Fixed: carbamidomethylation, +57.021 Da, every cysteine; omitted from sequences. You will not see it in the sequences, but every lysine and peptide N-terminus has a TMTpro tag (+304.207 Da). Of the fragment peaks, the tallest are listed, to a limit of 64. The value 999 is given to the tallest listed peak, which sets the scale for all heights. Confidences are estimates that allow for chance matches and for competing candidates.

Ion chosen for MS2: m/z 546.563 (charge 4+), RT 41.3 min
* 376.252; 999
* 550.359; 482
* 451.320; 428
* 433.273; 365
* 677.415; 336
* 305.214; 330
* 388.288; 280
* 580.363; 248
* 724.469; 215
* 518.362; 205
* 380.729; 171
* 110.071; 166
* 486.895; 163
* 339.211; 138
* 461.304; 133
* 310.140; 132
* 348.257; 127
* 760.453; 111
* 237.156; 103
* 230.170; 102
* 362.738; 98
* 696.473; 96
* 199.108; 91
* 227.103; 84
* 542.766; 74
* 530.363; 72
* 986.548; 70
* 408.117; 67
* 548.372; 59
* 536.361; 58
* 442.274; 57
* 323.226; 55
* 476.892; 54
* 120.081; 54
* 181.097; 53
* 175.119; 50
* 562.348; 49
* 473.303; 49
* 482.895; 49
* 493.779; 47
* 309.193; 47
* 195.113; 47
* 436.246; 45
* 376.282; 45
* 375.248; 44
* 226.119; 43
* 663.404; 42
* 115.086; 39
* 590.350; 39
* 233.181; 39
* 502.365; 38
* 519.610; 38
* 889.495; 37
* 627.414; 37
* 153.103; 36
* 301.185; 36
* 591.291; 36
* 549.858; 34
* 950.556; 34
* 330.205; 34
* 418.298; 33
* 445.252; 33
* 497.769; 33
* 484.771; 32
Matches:
* APPPKPET(ph)PEK (confidence 0.99)
Modifications: phosphorylation on T8
Formula: C78[13C]21H163N16[15N]6O29P
Theoretical neutral mass: 2182.2221 Da
Explained intensity: 60%
Cleavages seen: 7 of 10
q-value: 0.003
Organism: Homo sapiens
Peptide ends: one end was not made by the enzyme
Order not fixed by the main ion series: P3-K5, P6-E7
Marked peaks: y(1) at 451.320; y(2) at 580.363; y(3) at 677.415; y(3)++ at 339.211; y(6)++ at 542.766; b(1) at 376.252; b(2) at 473.303; b(5)++ at 550.359; b(7)++ at 663.404; y(2)-H2O at 562.348; y(3)-H2O++ at 330.205; y(4)-H3PO4 at 760.453; y(4)-H3PO4++ at 380.729; y(5)-H3PO4 at 889.495; y(5)-H3PO4++ at 445.252; y(6)-H3PO4 at 986.548; y(6)-H3PO4++ at 493.779; a(1) at 348.257; int PP at 195.113; int PE-CO at 199.108; int PE at 227.103; int PET(ph) at 408.117; int PK-CO at 502.365; int PK at 530.363; int PPK at 627.414; int PPPK at 724.469; tag ion at 305.214

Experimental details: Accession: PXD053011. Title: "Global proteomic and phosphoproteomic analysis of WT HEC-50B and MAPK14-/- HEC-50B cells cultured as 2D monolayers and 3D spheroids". Organism of origin: Homo sapiens. Recorded for this sample: strain: HEC-50B; material: cells; time: 12 days culture; extract: phosphopeptides (Fe-NTA enrichment); mixed conditions: wild type and MAPK14 knockout, 2D monolayer and 3D spheroid; fraction: 2. Proteins were proteolysed with trypsin. Mass spectrometer: Orbitrap Exploris 480. Fragmentation method: HCD.